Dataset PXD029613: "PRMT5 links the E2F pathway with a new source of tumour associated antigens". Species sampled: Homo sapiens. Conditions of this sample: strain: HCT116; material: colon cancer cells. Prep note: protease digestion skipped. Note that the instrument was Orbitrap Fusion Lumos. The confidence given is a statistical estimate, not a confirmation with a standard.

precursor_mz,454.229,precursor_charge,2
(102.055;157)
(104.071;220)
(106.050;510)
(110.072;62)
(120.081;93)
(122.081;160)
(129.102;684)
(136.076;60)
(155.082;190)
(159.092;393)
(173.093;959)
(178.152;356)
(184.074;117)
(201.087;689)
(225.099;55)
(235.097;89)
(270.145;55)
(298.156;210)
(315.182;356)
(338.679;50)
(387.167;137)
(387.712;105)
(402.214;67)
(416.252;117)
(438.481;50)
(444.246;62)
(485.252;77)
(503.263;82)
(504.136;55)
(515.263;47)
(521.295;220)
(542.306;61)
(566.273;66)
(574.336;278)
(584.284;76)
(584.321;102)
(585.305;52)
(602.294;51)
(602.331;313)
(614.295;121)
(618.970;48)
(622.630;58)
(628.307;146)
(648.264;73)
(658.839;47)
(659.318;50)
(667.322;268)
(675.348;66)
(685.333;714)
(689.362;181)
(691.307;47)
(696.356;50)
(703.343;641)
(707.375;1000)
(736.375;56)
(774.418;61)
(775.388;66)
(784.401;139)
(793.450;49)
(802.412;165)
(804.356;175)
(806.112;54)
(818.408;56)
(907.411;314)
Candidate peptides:
1. AEWKSTVS (almost certain)
Modified residues: none; Elemental formula: C40H62N10O14; Monoisotopic mass: 906.4447 Da; Matched intensity: 57%; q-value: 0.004; From protein: Isoleucine--tRNA ligase, cytoplasmic (IARS1, P41252); Protein's organism: Homo sapiens
Marked peaks:
(102.055;157) "immonium E"
(104.071;220) "unassigned"
(106.050;510) "y1"
(110.072;62) "unassigned"
(120.081;93) "unassigned"
(122.081;160) "unassigned"
(129.102;684) "unassigned"
(136.076;60) "unassigned"
(155.082;190) "unassigned"
(159.092;393) "immonium W"
(173.093;959) "a2"
(178.152;356) "unassigned"
(184.074;117) "unassigned"
(201.087;689) "b2"
(225.099;55) "unassigned"
(235.097;89) "unassigned"
(270.145;55) "unassigned"
(298.156;210) "unassigned"
(315.182;356) "int. WK"
(338.679;50) "unassigned"
(387.167;137) "b3"
(387.712;105) "unassigned"
(402.214;67) "int. WKS"
(416.252;117) "int. KSTV"
(438.481;50) "unassigned"
(444.246;62) "unassigned"
(485.252;77) "unassigned"
(503.263;82) "int. WKST"
(504.136;55) "unassigned"
(515.263;47) "b4"
(521.295;220) "y5"
(542.306;61) "unassigned"
(566.273;66) "unassigned"
(574.336;278) "unassigned"
(584.284;76) "b5-H2O"
(584.321;102) "unassigned"
(585.305;52) "unassigned"
(602.294;51) "b5"
(602.331;313) "unassigned"
(614.295;121) "unassigned"
(618.970;48) "unassigned"
(622.630;58) "unassigned"
(628.307;146) "unassigned"
(648.264;73) "unassigned"
(658.839;47) "unassigned"
(659.318;50) "unassigned"
(667.322;268) "unassigned"
(675.348;66) "a6"
(685.333;714) "b6-H2O"
(689.362;181) "y6-H2O"
(691.307;47) "unassigned"
(696.356;50) "unassigned"
(703.343;641) "b6"
(707.375;1000) "y6"
(736.375;56) "unassigned"
(774.418;61) "a7"
(775.388;66) "unassigned"
(784.401;139) "b7-H2O"
(793.450;49) "unassigned"
(802.412;165) "b7"
(804.356;175) "unassigned"
(806.112;54) "unassigned"
(818.408;56) "y7-H2O"
(907.411;314) "unassigned"